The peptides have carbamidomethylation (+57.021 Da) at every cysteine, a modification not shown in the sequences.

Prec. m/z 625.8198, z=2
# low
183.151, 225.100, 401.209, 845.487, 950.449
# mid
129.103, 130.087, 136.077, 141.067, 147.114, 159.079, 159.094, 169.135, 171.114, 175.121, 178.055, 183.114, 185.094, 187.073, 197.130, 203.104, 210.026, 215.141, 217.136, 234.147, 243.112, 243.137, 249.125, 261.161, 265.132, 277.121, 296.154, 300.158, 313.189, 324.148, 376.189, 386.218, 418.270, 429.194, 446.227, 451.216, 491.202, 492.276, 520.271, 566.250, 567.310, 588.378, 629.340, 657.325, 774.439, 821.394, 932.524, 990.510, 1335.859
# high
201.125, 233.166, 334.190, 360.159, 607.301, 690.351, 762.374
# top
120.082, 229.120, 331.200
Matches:
* VEFLPVHWHS, probability 0.99
Explained intensity: 38% | Bond coverage: 6 of 9 | From protein: SEC23-interacting protein (SEC23IP, Q9Y6Y8) | Species: Homo sapiens | Precursor neutral mass: 1249.625 Da | Peptide ends: one end was not made by the enzyme | Stretches of unproven order: V1-E2, P5-V6, H9-S10
Matched peaks: y2 = 243.112; y3 = 429.194; y4 = 566.250; y6 = 762.374; b2 = 229.120; b3 = 376.189; y2-18 = 225.100; a2 = 201.125; internal-PVH = 334.190; internal-PVHW = 520.271; Imm-F = 120.082; Imm-W = 159.094

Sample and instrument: The sample derives from Homo sapiens. The sample: strain: Jurkat clone E6-1; material: cells; medium: RPMI-1640 with 10% FBS. Protein digestion was performed with trypsin. The experiment used Q Exactive as its mass spectrometer. Note that fragments of known charge are reported as if singly charged.